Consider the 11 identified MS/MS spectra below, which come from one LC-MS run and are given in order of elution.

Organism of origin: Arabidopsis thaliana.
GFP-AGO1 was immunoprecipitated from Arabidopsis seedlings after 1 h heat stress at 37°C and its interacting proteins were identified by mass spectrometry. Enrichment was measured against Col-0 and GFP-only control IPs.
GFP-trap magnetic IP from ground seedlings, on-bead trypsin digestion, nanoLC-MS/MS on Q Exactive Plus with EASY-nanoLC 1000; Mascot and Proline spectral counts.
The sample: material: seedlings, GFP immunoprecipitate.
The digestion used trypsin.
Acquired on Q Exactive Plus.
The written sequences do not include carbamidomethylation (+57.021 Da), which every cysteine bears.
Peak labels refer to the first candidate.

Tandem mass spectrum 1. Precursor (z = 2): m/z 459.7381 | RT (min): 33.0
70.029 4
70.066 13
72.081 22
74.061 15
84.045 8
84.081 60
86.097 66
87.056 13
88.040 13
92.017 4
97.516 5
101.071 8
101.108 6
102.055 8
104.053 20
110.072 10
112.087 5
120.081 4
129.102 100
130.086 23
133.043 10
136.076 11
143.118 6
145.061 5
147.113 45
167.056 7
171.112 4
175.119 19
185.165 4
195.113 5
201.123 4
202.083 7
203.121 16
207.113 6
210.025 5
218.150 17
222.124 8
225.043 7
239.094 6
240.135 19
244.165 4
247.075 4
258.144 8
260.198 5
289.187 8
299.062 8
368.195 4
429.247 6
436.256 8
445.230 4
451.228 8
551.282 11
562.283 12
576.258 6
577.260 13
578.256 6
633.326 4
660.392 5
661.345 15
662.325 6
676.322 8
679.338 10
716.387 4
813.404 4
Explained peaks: 147.113 (y1 +K) | 218.150 (y2 +A) | 289.187 (y3 +A) | 436.256 (y4 +F) | 551.282 (y5 +D) | 679.338 (y6 +Q) | 240.135 (b2 +(-17.03)-QK) | 368.195 (b3 +Q) | 129.102 (y1-H2O) | 130.086 (y1-NH3) | 201.123 (y2-NH3) | 222.124 (b2-H2O) | 84.045 (a1) | 451.228 (precursor-NH3++) | 84.081 (immonium K-NH3) | 88.040 (immonium D) | 101.071 (immonium Q) | 101.108 (immonium K) | 120.081 (immonium F)
Leading candidate: (-17.03)-QKQDFAAK
Estimated probability: 99%

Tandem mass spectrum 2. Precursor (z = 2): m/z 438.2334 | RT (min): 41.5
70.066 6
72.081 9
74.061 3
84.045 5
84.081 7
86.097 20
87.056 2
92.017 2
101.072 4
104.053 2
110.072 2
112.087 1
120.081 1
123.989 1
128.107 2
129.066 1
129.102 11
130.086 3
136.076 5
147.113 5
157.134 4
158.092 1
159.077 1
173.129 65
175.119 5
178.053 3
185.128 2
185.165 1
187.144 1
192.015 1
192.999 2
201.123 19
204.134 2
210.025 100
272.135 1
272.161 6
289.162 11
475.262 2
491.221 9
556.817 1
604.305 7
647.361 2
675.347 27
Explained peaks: 175.119 (y1 +R) | 289.162 (y2 +N) | 491.221 (y4 +SD) | 604.305 (y5 +L) | 675.347 (y6 +A) | 201.123 (b2 +SI) | 272.161 (b3 +A) | 158.092 (y1-NH3) | 272.135 (y2-NH3) | 173.129 (a2) | 157.134 (internal IA-CO) | 185.128 (internal IA) | 86.097 (immonium L/I) | 87.056 (immonium N) | 112.087 (immonium R-NH3)
Leading candidate: SIALSDNR
Estimated probability: 99%

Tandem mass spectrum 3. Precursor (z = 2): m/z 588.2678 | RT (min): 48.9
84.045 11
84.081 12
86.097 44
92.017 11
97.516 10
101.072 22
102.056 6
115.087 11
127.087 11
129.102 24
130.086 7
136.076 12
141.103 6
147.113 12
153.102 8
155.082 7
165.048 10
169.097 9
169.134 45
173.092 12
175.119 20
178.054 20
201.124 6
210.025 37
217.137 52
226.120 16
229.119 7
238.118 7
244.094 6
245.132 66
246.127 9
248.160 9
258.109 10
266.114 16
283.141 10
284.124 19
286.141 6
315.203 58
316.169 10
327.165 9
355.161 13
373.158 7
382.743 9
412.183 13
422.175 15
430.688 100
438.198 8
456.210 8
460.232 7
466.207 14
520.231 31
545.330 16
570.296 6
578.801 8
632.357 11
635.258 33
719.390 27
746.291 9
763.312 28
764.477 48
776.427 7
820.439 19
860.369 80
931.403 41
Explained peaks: 175.119 (y1 +R) | 520.231 (y4 +ACN) | 635.258 (y5 +D) | 763.312 (y6 +Q) | 860.369 (y7 +P) | 430.688 (y7++) | 931.403 (y8 +A) | 466.207 (y8++) | 245.132 (b2 +LM) | 316.169 (b3 +A) | 746.291 (y6-NH3) | 373.158 (y6-H2O++) | 422.175 (y7-NH3++) | 217.137 (a2) | 141.103 (internal AP-CO) | 169.097 (internal AP) | 226.120 (internal PQ) | 244.094 (internal QD) | 412.183 (internal APQD) | 84.045 (immonium Q-NH3) | 86.097 (immonium L/I) | 101.072 (immonium Q)
Leading candidate: LMAPQDACNR
Estimated probability: 99%

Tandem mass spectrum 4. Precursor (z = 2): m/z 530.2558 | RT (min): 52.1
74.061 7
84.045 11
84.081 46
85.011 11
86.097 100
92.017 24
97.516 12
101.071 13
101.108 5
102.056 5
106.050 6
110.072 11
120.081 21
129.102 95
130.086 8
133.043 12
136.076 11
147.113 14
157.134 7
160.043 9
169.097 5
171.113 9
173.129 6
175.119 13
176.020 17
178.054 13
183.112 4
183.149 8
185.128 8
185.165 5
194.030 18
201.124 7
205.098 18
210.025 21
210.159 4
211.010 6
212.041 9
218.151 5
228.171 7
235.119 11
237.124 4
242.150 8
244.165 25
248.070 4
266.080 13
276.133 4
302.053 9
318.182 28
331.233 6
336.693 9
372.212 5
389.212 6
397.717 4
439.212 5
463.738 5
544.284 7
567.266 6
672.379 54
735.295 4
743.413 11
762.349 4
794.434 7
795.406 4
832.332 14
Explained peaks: 106.050 (y1 +S) | 266.080 (y2 +C) | 735.295 (y6) | 832.332 (y7 +P) | 228.171 (b2 +KV) | 794.434 (b7) | 397.717 (b7++) | 248.070 (y2-H2O) | 210.159 (b2-H2O) | 389.212 (b7-NH3++) | 101.108 (a1) | 84.045 (immonium Q-NH3) | 84.081 (immonium K-NH3) | 101.071 (immonium Q) | 110.072 (immonium H) | 120.081 (immonium F) | 133.043 (immonium C(cam))
Leading candidate: KVPHGFQCS
Estimated probability: 90%

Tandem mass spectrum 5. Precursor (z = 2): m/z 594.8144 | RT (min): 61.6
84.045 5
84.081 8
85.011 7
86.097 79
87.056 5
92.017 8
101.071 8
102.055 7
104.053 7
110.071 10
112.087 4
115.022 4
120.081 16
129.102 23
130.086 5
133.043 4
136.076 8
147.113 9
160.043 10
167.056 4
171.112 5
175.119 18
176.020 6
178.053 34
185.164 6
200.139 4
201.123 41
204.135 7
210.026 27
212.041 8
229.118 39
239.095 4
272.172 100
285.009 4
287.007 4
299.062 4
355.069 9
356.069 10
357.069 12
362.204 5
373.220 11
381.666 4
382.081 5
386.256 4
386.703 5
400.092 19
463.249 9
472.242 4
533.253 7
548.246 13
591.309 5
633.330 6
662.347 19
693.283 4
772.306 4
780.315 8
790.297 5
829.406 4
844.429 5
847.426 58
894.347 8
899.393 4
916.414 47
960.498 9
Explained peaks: 147.113 (y1 +K) | 204.135 (y2 +G) | 847.426 (y8) | 229.118 (b2 +LD) | 129.102 (y1-H2O) | 130.086 (y1-NH3) | 829.406 (y8-H2O) | 472.242 (y9-NH3++) | 201.123 (a2) | 84.081 (immonium K-NH3) | 86.097 (immonium L/I) | 87.056 (immonium N)
Leading candidate: LDLSNNNLTGK
Estimated probability: 90%

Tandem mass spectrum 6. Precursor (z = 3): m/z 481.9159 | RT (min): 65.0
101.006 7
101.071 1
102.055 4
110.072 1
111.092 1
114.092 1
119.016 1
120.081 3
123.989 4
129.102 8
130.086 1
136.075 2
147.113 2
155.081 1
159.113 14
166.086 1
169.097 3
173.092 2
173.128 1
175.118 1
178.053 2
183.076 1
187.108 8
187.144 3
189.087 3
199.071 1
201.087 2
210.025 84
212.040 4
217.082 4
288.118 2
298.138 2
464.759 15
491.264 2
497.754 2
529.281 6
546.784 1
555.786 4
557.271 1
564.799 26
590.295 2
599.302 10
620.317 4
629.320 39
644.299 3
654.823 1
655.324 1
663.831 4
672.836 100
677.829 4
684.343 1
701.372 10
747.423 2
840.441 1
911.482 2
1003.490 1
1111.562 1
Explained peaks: 166.086 (y1 +F) | 701.372 (y6) | 464.759 (y8++ +AR) | 529.281 (y9++ +E) | 564.799 (y10++ +A) | 629.320 (y11++ +E) | 672.836 (y12++ +S) | 187.108 (b2 +VS) | 684.343 (y6-NH3) | 840.441 (y7-NH3) | 911.482 (y8-NH3) | 1111.562 (y10-NH3) | 620.317 (y11-H2O++) | 663.831 (y12-H2O++) | 169.097 (b2-H2O) | 298.138 (b3-H2O) | 159.113 (a2) | 173.092 (internal EA-CO) | 183.076 (internal EA-H2O) | 189.087 (internal SE-CO) | 199.071 (internal SE-H2O) | 201.087 (internal EA) | 217.082 (internal SE) | 288.118 (internal SEA) | 101.071 (immonium Q) | 102.055 (immonium E) | 120.081 (immonium F)
Leading candidate: VSEAEARPPRGQF
Estimated probability: 99%

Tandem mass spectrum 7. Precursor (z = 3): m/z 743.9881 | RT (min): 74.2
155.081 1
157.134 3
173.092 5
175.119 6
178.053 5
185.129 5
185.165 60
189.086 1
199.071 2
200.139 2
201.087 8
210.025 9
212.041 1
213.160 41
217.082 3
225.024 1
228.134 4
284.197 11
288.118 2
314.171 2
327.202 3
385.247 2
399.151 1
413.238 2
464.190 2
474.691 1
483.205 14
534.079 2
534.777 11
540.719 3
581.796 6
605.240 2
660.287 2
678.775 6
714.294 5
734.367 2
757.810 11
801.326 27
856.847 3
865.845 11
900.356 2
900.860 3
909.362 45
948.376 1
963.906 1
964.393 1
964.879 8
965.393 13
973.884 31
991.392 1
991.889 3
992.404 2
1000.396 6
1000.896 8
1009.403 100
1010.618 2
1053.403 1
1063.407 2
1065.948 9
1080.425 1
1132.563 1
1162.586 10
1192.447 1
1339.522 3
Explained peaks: 175.119 (y1 +R) | 464.190 (y3 +CE) | 483.205 (y7++) | 1080.425 (y8 +D) | 540.719 (y8++) | 605.240 (y9++ +E) | 678.775 (y10++ +F) | 714.294 (y11++ +A) | 757.810 (y12++ +S) | 801.326 (y13++ +S) | 865.845 (y14++ +E) | 909.362 (y15++ +S) | 973.884 (y16++ +E) | 1009.403 (y17++ +A) | 1065.948 (y18++ +L) | 213.160 (b2 +VL) | 284.197 (b3 +A) | 413.238 (b4 +E) | 963.906 (b17++) | 660.287 (y5-NH3) | 948.376 (y7-NH3) | 474.691 (y7-NH3++) | 1063.407 (y8-NH3) | 1192.447 (y9-NH3) | 1339.522 (y10-NH3) | 856.847 (y14-H2O++) | 900.356 (y15-H2O++) | 964.879 (y16-H2O++) | 1000.396 (y17-H2O++) | 1000.896 (y17-NH3++) | 185.165 (a2) | 385.247 (a4) | 157.134 (internal LA-CO) | 173.092 (internal AE-CO) | 185.129 (internal LA) | 189.086 (internal ES-CO) | 199.071 (internal ES-H2O) | 201.087 (internal AE) | 217.082 (internal ES) | 288.118 (internal AES) | 314.171 (internal LAE) | 900.860 (y15-H2O++ isotope)
Leading candidate: VLAESESSAFEDQCGRCER
Estimated probability: 99%

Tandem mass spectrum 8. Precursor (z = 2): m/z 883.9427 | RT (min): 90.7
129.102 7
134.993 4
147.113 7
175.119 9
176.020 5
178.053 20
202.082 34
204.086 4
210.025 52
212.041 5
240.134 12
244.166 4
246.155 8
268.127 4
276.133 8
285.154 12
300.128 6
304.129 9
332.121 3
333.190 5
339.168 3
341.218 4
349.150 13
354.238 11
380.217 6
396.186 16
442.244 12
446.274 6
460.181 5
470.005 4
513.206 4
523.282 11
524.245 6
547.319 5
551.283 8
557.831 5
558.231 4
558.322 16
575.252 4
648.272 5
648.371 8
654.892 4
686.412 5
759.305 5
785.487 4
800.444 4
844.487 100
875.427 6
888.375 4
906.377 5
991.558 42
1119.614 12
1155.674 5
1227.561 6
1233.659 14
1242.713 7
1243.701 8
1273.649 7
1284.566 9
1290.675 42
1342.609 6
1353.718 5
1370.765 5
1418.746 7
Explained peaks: 175.119 (y1 +R) | 246.155 (y2 +A) | 446.274 (y4 +TV) | 547.319 (y5 +T) | 648.371 (y6 +T) | 844.487 (y8 +PV) | 991.558 (y9 +F) | 1119.614 (y10 +Q) | 1233.659 (y11 +N) | 1290.675 (y12 +G) | 1418.746 (y13 +Q) | 202.082 (b2 +SN) | 349.150 (b3 +F) | 648.272 (b6 +QGN) | 1273.649 (y12-NH3) | 332.121 (b3-NH3) | 460.181 (b4-NH3) | 759.305 (b7-NH3) | 906.377 (b8-NH3) | 875.427 (precursor-NH3++) | 276.133 (internal FQ) | 300.128 (internal QGN)
Leading candidate: SNFQGNQFPVTTTVAR
Estimated probability: 99%

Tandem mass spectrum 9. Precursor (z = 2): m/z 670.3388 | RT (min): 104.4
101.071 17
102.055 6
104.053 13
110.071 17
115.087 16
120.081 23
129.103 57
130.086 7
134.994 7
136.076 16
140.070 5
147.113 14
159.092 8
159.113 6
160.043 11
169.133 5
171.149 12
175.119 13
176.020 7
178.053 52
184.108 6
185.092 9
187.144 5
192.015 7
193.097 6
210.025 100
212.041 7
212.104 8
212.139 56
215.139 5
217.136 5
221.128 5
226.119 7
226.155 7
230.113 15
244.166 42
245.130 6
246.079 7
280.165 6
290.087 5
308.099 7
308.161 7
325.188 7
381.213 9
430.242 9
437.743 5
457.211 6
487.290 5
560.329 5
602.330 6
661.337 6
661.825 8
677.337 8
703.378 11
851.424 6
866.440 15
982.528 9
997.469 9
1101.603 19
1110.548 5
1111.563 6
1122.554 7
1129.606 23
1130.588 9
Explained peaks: 147.113 (y1 +K) | 244.166 (y2 +P) | 430.242 (y3 +W) | 602.330 (y5 +AT) | 703.378 (y6 +T) | 866.440 (y7 +Y) | 997.469 (y8 +M) | 1110.548 (y9 +L) | 230.113 (b2 +QT) | 129.103 (y1-H2O) | 130.086 (y1-NH3) | 226.155 (y2-H2O) | 212.104 (b2-H2O) | 325.188 (b3-H2O) | 457.211 (b4-NH3) | 101.071 (a1) | 661.337 (precursor-H2O++) | 661.825 (precursor-NH3++) | 104.053 (immonium M) | 136.076 (immonium Y) | 159.092 (immonium W)
Leading candidate: QTLMYTATWPK
Estimated probability: 99%

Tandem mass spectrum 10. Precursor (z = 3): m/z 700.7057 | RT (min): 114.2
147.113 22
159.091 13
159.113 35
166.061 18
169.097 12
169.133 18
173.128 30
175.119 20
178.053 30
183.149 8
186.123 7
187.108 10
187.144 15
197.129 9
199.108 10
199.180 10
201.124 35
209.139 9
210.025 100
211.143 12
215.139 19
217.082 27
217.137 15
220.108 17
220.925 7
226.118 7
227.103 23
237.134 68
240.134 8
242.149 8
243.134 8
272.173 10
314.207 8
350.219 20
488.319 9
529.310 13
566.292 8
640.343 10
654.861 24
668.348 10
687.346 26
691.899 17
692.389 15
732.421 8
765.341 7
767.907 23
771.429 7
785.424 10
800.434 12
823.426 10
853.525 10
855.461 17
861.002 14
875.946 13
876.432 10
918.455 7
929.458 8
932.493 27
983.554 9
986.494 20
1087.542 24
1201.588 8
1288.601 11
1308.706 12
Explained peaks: 147.113 (y1 +K) | 855.461 (y7) | 983.554 (y8 +K) | 1308.706 (y11 +PEV) | 654.861 (y11++) | 767.907 (y13++ +PE) | 875.946 (y15++ +SE) | 932.493 (y16++ +I) | 237.134 (b2 +VH) | 350.219 (b3 +I) | 566.292 (b5 +SE) | 823.426 (y14-H2O++) | 209.139 (a2) | 314.207 (internal SLL)
Leading candidate: VHISEPEPEVKHESLLEK
Estimated probability: 90%

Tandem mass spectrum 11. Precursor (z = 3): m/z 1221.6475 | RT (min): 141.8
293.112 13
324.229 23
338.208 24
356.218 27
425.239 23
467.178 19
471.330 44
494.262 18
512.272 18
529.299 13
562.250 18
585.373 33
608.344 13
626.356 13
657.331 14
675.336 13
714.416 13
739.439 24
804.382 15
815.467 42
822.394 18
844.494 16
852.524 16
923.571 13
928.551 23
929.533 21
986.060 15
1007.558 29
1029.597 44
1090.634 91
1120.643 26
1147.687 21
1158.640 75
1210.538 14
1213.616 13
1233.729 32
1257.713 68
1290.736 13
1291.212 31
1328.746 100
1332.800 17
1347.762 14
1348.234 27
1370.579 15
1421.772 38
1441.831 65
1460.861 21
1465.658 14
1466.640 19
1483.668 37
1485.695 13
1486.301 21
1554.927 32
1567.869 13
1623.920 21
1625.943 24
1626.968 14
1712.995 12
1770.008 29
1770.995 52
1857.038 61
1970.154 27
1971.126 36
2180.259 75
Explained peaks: 471.330 (y4) | 585.373 (y5 +N) | 714.416 (y6 +E) | 815.467 (y7 +T) | 928.551 (y8 +L) | 1029.597 (y9 +T) | 1158.640 (y10 +E) | 1257.713 (y11 +V) | 1328.746 (y12 +A) | 1441.831 (y13 +L) | 1554.927 (y14 +L) | 1625.943 (y15 +A) | 1712.995 (y16 +S) | 1770.008 (y17 +G) | 1857.038 (y18 +S) | 2180.259 (y21 +PII) | 1090.634 (y21++) | 356.218 (b3 +ELL) | 822.394 (b7) | 1370.579 (b12) | 1483.668 (b13 +I) | 338.208 (b3-H2O) | 425.239 (b4-H2O) | 512.272 (b5-H2O) | 675.336 (b6-H2O) | 804.382 (b7-H2O) | 1465.658 (b13-H2O) | 1466.640 (b13-NH3) | 293.112 (internal YE) | 324.229 (internal IPI) | 467.178 (internal SSYE)
Leading candidate: ELLSSYEFNGDDIPIISGSALLAVETLTENPKVK
Estimated probability: 90%
Further peaks fit a co-eluting peptide: DGVSEGQFYQVLLYELDAIRK [z=2] - 844.494 (y7) | 1007.558 (y8) | 1120.643 (y9) | 1210.538 (b11) | 1233.729 (y10) | 1332.800 (y11) | 1460.861 (y12) | 1623.920 (y13) | 1770.995 (y14)